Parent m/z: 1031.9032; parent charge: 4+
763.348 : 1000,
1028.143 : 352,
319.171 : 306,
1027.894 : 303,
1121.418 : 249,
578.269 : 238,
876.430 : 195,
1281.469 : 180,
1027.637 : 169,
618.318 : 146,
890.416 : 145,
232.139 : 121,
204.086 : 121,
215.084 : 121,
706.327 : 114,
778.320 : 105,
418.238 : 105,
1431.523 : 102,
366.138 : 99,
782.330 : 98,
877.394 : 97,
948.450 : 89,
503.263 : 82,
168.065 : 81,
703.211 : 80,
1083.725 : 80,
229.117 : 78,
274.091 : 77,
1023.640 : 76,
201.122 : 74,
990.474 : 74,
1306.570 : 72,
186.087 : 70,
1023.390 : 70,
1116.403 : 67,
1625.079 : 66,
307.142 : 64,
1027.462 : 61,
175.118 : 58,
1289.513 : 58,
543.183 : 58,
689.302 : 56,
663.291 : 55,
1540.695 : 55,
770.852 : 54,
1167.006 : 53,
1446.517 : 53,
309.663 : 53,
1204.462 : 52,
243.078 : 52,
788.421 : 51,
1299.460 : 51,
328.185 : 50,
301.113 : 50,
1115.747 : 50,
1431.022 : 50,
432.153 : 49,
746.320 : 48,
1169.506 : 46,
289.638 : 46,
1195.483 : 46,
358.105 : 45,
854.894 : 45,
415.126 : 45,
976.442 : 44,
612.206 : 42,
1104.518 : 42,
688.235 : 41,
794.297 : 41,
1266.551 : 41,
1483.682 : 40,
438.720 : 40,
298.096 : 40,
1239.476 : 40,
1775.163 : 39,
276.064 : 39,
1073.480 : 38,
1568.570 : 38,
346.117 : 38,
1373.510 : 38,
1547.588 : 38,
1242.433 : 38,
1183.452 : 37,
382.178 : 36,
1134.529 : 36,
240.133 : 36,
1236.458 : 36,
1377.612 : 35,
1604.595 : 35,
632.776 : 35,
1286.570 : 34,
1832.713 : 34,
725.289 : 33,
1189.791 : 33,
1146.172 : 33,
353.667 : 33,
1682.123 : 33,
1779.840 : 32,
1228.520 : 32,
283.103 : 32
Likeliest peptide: C[Pyro-carbamidomethyl]VDGQC[Carbamidomethyl]IC[Carbamidomethyl]HEGFTGLDC[Carbamidomethyl]GQHSC[Carbamidomethyl]PSDC[Carbamidomethyl]NNLGQC[Carbamidomethyl]VSGR [moderate, 75%]
Neutral mass: 4123.584 Da
Peaks accounted for: [(175.118, "y1"), (186.087, "int GQ"), (201.122, "int LD-CO"), (215.084, "a2"), (229.117, "int LD"), (232.139, "y2"), (243.078, "b2"), (276.064, "int DC[Carbamidomethyl]"), (289.638, "y5²⁺"), (298.096, "int C[Carbamidomethyl]H"), (301.113, "int DGQ"), (319.171, "y3"), (346.117, "int GQC[Carbamidomethyl]"), (353.667, "y6²⁺"), (358.105, "b3"), (382.178, "y7²⁺"), (415.126, "b4"), (418.238, "y4"), (432.153, "int SC[Carbamidomethyl]PS"), (438.720, "y8²⁺"), (543.183, "b5"), (578.269, "y5"), (632.776, "y11²⁺"), (688.235, "int PSDC[Carbamidomethyl]NN"), (689.302, "y6-NH3"), (703.211, "b6"), (706.327, "y6"), (725.289, "y13-NH3²⁺"), (746.320, "y7-NH3"), (763.348, "y7"), (782.330, "y14²⁺"), (876.430, "y8"), (990.474, "y9"), (1027.637, "precursor-NH3⁴⁺"), (1027.894, "precursor-NH3⁴⁺ iso1"), (1028.143, "precursor-NH3⁴⁺ iso2"), (1083.725, "b28³⁺"), (1104.518, "y10"), (1121.418, "b29³⁺"), (1204.462, "y21²⁺"), (1236.458, "b32³⁺"), (1242.433, "b10"), (1281.469, "b22²⁺"), (1289.513, "y23²⁺"), (1299.460, "b11"), (1373.510, "b24²⁺"), (1431.022, "b25²⁺"), (1431.523, "b25²⁺ iso1"), (1446.517, "b12"), (1604.595, "b14"), (1625.079, "b28²⁺")]

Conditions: Proteins digested either in solution (ISD) or by protein aggregation capture (PAC); optional plasma pretreatments coded SMSC and RPR; LC-MS/MS proteomics. Enzyme used for proteolysis: trypsin. The technique used to fragment the peptides was HCD.